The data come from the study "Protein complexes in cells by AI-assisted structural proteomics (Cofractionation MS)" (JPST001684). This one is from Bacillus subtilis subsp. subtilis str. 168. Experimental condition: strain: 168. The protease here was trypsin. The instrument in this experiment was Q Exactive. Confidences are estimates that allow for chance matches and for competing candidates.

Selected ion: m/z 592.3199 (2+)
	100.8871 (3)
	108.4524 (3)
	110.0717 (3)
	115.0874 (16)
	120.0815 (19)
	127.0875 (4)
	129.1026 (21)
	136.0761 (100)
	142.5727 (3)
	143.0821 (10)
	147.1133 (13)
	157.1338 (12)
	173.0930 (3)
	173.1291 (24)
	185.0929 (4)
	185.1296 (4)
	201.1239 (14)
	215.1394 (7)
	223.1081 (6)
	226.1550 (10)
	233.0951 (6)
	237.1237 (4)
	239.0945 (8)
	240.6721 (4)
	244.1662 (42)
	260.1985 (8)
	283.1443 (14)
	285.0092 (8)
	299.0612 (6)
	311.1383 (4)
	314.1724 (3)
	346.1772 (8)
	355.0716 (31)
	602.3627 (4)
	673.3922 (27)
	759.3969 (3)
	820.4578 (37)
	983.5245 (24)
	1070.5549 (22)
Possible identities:
- LSYFANDLLK | 0.99
Modifications: none
Elemental formula: C56H86N12O16
Calculated mass: 1182.6285 Da
Mass error: -2.7 ppm
Intensity explained: 62%
Taxon: Bacillus subtilis
Peaks accounted for:
* 136.0761 = immonium Y
* 820.4578 = y7+
* 673.3922 = y6+
* 173.1291 = a2+
* 983.5245 = y8+
* 1070.5549 = y9+
* 129.1026 = y1-H2O+
* 120.0815 = immonium F
* 201.1239 = b2+
* 283.1443 = internal YF-CO
* 147.1133 = y1+
* 260.1985 = y2+
* 346.1772 = b3-H2O+
* 311.1383 = internal YF